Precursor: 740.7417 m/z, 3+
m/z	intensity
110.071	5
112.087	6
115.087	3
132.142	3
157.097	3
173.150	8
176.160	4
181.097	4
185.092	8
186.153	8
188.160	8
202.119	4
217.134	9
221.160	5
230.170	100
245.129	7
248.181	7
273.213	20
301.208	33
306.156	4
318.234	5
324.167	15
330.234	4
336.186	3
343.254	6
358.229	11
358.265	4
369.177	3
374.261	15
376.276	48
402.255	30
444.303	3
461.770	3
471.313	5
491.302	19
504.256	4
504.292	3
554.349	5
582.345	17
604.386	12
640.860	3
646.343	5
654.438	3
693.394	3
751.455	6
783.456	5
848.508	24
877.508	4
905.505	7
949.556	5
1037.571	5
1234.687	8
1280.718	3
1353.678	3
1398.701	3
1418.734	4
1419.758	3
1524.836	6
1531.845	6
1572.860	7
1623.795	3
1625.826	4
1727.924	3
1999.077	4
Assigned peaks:
ion	m/z
y1	376.276
y2	491.302
y3	604.386
y4	751.455
y5	848.508
y6	949.556
y9	1234.687
b1	301.208
b2	402.255
b4	646.343
y1-H2O	358.265
b4-CH4SO	582.345
a1	273.213
a2	374.261
a3	471.313
imm(R-NH3)	112.087
intact tag	230.170
Peptide: [TMT6plex]-ATPM[Oxidation]PSRPSTTPFIDK[TMT6plex], probability 0.99
Modifications: a TMT 6/10/11-plex tag on the N-terminus, oxidation on M4 and a TMT 6/10/11-plex tag on K16
Molecular formula: C93[13C]8H164N22[15N]2O29S
Monoisotopic mass: 2219.2026 Da
Bond coverage: 10 of 15
Protein: Microtubule-associated protein 4 (MAP4, P27816)

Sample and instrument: Origin (species): Homo sapiens. Recorded for this sample: material: secretome (cell culture supernatant). The sample was digested using trypsin. Instrument: Q Exactive.